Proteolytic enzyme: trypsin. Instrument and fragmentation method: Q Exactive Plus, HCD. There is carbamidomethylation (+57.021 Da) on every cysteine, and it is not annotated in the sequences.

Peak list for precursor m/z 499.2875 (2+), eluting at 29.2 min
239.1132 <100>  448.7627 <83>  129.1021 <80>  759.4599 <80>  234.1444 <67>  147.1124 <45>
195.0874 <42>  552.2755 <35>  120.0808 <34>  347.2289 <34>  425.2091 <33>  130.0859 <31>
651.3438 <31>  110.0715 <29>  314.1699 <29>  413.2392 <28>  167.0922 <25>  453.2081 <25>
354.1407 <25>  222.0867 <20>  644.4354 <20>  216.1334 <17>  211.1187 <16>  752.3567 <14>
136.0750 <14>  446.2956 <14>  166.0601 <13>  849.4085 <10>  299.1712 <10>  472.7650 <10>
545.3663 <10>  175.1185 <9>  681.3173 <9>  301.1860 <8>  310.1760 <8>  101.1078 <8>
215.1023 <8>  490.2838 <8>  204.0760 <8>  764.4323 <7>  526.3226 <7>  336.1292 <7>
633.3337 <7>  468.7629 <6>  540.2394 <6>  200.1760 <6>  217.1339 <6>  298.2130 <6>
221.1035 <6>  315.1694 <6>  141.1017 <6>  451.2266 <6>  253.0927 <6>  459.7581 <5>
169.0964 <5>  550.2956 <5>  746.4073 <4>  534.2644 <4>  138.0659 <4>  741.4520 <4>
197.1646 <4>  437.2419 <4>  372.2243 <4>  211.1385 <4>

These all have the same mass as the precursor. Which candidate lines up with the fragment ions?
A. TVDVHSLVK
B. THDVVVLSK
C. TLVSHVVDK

Option B. Per candidate, the matched b and y ions number 4 for A, 14 for B and 3 for C.

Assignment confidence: high, 99%
Peak annotations: Imm-K = 101.11, Imm-H = 110.07, y1-H2O+ = 129.10, y1-NH3+ = 130.09, y1+ = 147.11, a2+ = 211.12, internal DV = 215.10, y2-H2O+ = 216.13, b2-H2O+ = 221.10, y2+ = 234.14, b2+ = 239.11, internal HD = 253.09, internal VVV = 298.21, internal DVV = 314.17, b3-H2O+ = 336.13, y3+ = 347.23, b3+ = 354.14, internal DVVV = 413.24, y4+ = 446.30, y8++ = 448.76, internal HDVV = 451.23, b4+ = 453.21, parent-H2O++ = 490.28, b5-H2O+ = 534.26, y5+ = 545.37, b5+ = 552.28, b6-H2O+ = 633.33, y6+ = 644.44, b6+ = 651.34, y7-H2O+ = 741.45, y7+ = 759.46, b7+ = 764.43